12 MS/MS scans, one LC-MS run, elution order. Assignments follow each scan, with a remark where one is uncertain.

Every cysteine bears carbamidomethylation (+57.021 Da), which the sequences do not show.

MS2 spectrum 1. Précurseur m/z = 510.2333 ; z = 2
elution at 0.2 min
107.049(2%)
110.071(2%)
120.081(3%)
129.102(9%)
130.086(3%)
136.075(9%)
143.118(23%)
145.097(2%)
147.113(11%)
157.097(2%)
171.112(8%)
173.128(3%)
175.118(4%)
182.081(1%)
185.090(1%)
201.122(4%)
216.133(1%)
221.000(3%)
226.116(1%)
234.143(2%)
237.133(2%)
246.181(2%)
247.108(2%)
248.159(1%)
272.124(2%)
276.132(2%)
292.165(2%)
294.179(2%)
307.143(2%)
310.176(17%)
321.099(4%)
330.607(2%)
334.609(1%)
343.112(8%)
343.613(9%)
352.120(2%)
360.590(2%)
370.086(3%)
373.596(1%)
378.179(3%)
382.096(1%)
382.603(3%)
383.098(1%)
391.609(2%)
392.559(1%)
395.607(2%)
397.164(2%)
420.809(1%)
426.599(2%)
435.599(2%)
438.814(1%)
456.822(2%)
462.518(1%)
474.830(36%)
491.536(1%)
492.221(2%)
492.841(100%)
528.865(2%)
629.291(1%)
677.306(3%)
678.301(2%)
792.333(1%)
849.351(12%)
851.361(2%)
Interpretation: no peptide assigned

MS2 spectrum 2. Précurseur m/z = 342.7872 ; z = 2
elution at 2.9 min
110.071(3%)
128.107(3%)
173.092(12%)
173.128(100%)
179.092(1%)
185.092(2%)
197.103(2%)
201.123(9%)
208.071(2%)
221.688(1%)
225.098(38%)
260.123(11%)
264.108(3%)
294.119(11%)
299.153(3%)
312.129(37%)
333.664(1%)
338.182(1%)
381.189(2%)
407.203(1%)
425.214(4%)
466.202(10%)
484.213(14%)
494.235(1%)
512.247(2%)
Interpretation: no reliable match

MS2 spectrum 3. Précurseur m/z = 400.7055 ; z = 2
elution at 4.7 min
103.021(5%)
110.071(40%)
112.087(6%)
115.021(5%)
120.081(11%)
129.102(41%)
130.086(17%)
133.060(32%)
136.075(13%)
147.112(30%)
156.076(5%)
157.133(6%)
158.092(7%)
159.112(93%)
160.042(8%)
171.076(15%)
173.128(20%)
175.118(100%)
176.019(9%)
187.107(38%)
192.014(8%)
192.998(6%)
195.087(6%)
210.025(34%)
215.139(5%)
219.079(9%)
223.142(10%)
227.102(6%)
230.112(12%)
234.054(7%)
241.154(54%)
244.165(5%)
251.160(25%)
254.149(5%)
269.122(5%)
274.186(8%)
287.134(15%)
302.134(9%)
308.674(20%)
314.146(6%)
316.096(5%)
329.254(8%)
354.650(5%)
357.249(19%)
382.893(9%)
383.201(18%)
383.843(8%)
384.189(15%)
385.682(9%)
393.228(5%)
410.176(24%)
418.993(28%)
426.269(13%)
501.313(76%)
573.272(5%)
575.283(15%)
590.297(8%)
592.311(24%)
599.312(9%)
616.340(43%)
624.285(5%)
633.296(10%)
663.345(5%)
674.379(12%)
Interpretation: HGSQPFK
Confidence: 0.60
Fragment matches: 147.112 y1, 663.345 y6, 195.087 b2, 410.176 b4, 129.102 y1-H2O, 130.086 y1-NH3, 110.071 H immonium, 120.081 F immonium

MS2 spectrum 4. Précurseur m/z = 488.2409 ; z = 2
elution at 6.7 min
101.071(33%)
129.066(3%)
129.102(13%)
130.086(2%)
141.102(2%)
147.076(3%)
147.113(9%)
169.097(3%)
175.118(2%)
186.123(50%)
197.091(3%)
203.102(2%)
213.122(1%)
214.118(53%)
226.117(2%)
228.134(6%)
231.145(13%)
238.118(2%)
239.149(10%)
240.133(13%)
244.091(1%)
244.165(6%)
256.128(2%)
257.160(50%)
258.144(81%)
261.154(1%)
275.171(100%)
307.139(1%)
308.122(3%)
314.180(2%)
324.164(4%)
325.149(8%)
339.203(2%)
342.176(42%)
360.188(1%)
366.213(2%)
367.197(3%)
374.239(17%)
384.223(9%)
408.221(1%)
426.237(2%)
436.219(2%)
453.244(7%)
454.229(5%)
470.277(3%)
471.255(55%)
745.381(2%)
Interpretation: unidentified

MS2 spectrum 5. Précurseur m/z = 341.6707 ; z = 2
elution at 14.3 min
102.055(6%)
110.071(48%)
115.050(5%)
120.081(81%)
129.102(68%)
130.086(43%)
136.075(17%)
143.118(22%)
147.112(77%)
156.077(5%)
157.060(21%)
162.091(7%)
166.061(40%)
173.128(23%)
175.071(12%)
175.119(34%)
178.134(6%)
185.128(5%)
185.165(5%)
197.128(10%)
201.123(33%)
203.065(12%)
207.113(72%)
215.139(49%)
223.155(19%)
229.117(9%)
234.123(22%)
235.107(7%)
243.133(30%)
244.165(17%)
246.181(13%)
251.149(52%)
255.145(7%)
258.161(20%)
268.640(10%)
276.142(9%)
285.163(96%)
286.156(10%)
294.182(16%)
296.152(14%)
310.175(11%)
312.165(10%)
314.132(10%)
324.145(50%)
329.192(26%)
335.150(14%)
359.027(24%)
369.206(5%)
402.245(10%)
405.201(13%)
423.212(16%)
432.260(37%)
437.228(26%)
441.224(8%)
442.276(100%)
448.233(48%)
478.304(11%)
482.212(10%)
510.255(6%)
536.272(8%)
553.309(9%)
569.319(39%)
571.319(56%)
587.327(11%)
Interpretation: no confident match

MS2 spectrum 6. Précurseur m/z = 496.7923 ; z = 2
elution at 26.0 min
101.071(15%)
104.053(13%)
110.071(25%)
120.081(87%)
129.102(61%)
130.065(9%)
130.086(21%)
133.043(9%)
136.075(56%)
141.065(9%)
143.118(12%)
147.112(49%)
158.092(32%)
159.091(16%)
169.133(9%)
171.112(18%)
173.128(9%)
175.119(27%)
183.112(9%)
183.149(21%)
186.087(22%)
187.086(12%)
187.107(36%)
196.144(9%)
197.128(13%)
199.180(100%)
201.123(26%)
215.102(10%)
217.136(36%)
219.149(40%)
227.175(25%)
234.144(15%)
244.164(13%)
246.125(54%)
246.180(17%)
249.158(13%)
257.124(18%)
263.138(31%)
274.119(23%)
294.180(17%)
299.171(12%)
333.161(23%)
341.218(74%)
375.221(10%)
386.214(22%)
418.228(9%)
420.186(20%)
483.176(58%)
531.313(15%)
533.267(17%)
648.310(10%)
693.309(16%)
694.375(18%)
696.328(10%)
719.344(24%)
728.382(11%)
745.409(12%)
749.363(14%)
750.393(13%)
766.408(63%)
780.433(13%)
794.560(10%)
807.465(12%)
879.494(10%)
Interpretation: LLGAQYISK
Confidence: 0.35
Not ruled out: LIFISANSK - 0.20
Different peptides fit this precursor.
Fragment matches, taking the likeliest candidate: 147.112 y1, 234.144 y2, 766.408 y7, 879.494 y8, 227.175 b2, 129.102 y1-H2O, 130.086 y1-NH3, 199.180 a2, 257.124 int(GAQ), 420.186 int(GAQY), 101.071 Q immonium, 136.075 Y immonium

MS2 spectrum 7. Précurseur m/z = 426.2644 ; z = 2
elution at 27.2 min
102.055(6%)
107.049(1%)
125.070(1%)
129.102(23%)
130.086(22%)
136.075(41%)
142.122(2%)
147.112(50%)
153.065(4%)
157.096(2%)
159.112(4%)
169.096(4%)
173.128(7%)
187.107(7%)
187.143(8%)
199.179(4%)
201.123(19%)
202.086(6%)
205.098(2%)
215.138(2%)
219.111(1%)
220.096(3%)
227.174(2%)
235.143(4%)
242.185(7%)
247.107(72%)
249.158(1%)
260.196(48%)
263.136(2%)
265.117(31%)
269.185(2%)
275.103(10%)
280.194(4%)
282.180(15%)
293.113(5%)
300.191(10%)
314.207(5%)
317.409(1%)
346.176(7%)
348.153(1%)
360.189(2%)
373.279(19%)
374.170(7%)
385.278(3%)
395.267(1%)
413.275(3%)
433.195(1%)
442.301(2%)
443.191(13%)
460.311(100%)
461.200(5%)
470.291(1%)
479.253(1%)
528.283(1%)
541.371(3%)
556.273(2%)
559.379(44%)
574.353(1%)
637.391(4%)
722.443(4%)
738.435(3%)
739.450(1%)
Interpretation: ITYTLIK
Confidence: 0.80
Fragment matches: 147.112 y1, 260.196 y2, 373.279 y3, 637.391 y5, 738.435 y6, 215.138 b2, 479.253 b4, 129.102 y1-H2O, 130.086 y1-NH3, 242.185 y2-H2O, 360.189 b3-H2O, 187.143 a2, 136.075 Y immonium

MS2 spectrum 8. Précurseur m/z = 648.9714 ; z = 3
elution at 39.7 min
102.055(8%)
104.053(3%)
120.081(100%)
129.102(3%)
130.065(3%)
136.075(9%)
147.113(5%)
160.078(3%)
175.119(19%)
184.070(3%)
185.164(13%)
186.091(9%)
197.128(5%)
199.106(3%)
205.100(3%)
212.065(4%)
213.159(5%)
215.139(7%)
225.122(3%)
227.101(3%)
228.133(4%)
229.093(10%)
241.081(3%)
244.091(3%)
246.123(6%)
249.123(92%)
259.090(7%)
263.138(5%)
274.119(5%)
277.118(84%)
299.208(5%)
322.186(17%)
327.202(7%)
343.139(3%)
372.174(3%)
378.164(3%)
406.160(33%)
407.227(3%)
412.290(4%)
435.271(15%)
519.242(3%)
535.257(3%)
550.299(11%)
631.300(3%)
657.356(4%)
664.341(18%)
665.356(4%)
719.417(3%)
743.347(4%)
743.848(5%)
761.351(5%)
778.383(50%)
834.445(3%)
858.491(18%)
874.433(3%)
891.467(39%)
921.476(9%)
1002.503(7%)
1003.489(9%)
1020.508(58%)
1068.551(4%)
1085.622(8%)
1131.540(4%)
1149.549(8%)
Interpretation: no peptide assigned

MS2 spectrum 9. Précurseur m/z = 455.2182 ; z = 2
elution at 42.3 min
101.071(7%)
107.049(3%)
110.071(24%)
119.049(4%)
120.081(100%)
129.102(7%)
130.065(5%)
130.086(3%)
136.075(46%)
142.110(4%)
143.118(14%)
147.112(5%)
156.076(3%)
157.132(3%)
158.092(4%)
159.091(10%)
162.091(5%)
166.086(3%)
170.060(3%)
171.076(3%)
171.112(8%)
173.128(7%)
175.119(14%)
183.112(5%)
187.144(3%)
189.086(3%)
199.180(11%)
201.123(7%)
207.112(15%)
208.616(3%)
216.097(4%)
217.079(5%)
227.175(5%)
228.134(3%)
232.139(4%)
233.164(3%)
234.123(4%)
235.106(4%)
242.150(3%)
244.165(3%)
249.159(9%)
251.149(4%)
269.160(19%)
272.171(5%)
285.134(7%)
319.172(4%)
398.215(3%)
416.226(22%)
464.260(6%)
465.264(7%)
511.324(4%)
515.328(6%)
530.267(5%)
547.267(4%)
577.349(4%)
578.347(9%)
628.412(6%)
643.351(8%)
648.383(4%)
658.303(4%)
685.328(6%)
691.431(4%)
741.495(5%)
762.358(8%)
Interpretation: none found

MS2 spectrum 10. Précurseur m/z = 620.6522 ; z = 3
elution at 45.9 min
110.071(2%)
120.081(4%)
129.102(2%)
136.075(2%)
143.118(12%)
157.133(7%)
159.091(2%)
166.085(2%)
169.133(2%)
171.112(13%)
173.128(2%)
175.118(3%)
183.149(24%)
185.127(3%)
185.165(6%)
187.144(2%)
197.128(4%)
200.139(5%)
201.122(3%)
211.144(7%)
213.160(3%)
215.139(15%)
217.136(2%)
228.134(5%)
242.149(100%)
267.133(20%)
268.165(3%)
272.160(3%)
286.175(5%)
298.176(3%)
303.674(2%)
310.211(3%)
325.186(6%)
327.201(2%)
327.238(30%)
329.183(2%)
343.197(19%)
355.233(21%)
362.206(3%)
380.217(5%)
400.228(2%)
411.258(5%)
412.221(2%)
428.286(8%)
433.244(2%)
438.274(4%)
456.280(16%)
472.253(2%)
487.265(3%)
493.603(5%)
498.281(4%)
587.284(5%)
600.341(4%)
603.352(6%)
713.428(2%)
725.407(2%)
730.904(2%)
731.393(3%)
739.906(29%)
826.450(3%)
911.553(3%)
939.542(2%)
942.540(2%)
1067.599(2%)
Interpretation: no peptide assigned
A peptide near this m/z would explain some peaks: AVPIPGSGLQLTNISHVR (3+), giving 171.112 b2, 175.118 y1, 268.165 b3, 498.281 y4, 725.407 y6, 826.450 y7, 939.542 y8, 1067.599 y9

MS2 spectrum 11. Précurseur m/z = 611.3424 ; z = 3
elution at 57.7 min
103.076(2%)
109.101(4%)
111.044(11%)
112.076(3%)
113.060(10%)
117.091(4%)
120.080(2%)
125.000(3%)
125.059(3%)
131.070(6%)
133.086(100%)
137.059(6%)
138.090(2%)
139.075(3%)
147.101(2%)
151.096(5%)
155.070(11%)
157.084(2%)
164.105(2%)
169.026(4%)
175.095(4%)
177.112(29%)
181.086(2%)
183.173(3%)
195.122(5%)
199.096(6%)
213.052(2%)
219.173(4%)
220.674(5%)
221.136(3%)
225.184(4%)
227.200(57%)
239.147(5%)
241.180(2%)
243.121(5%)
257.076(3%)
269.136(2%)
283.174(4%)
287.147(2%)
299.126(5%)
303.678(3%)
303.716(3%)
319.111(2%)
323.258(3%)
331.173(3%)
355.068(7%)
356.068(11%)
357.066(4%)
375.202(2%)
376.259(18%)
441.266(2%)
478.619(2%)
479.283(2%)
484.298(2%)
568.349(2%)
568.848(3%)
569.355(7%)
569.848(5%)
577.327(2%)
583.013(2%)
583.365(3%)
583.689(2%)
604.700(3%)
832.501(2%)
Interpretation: no confident match

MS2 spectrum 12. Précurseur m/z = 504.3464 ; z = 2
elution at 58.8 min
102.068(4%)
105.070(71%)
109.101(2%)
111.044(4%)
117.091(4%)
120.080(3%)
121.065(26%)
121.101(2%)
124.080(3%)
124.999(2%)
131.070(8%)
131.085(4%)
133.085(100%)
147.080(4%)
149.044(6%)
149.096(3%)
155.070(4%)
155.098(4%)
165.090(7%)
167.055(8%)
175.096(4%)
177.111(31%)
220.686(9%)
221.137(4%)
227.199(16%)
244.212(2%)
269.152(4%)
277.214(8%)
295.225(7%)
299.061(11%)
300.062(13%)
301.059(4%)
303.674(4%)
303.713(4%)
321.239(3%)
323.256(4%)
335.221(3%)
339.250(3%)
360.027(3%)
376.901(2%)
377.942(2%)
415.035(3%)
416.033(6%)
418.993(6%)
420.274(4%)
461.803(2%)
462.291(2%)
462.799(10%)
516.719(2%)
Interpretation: unassigned

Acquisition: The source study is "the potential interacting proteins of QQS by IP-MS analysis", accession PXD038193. The biological material was derived from Arabidopsis thaliana. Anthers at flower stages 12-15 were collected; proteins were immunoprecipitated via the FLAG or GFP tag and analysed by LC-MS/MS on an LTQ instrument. Experimental condition: material: anthers; time: flower stage 12-15; genotype: QQS overexpression (35S:QQS-Flag); extract: anti-FLAG immunoprecipitation. The enzyme used for digestion was trypsin. Acquisition: HCD on LTQ.